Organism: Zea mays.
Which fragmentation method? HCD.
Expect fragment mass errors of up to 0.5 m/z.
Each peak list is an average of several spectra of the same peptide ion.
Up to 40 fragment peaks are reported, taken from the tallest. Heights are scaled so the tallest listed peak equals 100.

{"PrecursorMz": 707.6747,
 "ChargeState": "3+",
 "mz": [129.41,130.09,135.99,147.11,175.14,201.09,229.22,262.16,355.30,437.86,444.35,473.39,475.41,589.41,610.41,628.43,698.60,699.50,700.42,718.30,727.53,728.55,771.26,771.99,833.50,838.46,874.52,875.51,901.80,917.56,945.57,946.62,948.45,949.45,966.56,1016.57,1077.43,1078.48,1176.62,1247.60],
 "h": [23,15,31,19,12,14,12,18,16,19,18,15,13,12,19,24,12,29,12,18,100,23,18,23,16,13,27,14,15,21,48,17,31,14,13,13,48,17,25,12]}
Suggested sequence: RTSVPSVFAVEDDENNVDK
Est. probability: 99%
Also possible: none found
Molecular formula: C89H141N25O35 | Calculated mass: 2120.0022 Da | Matched intensity: 69% | Residues the ladder does not order: R1-V4, P5-S6, N16-V17
Annotated peaks:
147.11,y1
262.16,y2
437.86,b8++
444.35,b4
473.39,b9++
475.41,y4
589.41,y5
610.41,b6-H2O
628.43,b6
699.50,a7
718.30,y6
727.53,b7
728.55,b7 isotope
833.50,y7
874.52,b8
875.51,b8 isotope
945.57,b9
946.62,b9 isotope
948.45,y8
949.45,y8 isotope
1077.43,y9
1078.48,y9 isotope
1176.62,y10
1247.60,y11